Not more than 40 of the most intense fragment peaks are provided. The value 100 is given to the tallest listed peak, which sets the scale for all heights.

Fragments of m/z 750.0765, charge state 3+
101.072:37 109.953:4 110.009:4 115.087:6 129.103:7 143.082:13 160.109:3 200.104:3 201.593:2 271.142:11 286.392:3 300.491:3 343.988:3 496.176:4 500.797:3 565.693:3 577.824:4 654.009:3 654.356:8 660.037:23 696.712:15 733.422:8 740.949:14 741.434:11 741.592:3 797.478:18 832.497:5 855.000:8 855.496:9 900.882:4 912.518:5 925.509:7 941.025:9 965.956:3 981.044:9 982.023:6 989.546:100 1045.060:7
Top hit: AAQPGDDLPVRQPAVSITERK
ID confidence: fairly high, 90%
Calculated monoisotopic mass: 2247.1971 Da | Explained intensity: 76% | Measured neutral mass: 2247.208 Da
Identified fragments: 733.422 y6+; 832.497 y7+; 500.797 y9++; 740.949 y13++; 797.478 y14++; 855.000 y15++; 912.518 y16++; 941.025 y17++; 989.546 y18++; 660.037 y18+++; 143.082 b2+; 271.142 b3+; 129.103 y1-H2O+; 981.044 y18-NH3++; 1045.060 y19-NH3++; 115.087 a2+; 200.104 internal AQ; 101.072 Q immonium; 855.496 y15++ isotope

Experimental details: The sample: material: cells; genotype: wild type; treatment: electron donor: ethanol; dose: 20 mM; medium: sulfate basal medium with cobalt and vitamin B12; time: mid-exponential phase. enzyme=trypsin. Instrument used: Orbitrap Exploris 480. Fragmentation used: HCD.